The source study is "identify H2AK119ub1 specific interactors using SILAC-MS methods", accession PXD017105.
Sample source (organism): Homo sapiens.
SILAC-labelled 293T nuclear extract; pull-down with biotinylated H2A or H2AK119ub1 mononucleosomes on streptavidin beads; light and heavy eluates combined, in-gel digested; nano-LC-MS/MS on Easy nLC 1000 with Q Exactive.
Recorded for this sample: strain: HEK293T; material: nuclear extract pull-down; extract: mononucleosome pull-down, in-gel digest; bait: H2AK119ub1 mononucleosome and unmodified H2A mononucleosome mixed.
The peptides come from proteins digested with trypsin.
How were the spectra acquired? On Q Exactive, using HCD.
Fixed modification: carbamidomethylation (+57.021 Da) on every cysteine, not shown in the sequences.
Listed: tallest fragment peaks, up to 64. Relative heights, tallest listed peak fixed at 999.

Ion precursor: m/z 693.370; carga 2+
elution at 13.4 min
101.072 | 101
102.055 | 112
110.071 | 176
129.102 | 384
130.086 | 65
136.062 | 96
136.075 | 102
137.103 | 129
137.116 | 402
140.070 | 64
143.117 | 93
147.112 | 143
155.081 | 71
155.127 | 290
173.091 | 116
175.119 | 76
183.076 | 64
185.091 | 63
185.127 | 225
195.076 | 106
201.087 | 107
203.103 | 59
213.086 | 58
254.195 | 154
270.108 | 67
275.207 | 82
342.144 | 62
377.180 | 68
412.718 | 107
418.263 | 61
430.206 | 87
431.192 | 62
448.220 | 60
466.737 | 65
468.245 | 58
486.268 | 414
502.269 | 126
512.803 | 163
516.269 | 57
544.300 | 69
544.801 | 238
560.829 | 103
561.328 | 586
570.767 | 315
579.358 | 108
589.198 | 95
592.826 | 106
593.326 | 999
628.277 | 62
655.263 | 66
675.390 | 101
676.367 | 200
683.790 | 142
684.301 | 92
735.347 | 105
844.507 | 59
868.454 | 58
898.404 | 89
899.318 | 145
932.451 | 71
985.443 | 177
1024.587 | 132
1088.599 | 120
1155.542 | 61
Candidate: EAPPM(+15.99)EK(+8.01)PEVVK(+8.01) - confident
Chemical formula: C48[13C]12H100N10[15N]4O20S
Theoretical neutral mass: 1384.7243 Da
Share of listed intensity explained: 39%
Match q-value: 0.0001
Taxon: Homo sapiens
Measured neutral mass: 1384.725 Da
Residues whose order the peaks leave open: E1-A2, P4-M5, E6-K7, P8-V10
Matched peaks:
| m/z | ion |
|---|---|
| 155.13 | y1 |
| 254.20 | y2 |
| 579.36 | y5 |
| 844.51 | y7 |
| 1088.60 | y9 |
| 544.80 | y9²⁺ |
| 593.33 | y10²⁺ |
| 201.09 | b2 |
| 137.12 | y1-H2O |
| 512.80 | y9-CH4SO²⁺ |
| 561.33 | y10-CH4SO²⁺ |
| 183.08 | b2-H2O |
| 377.18 | b4-H2O |
| 102.06 | a1 |
| 173.09 | a2 |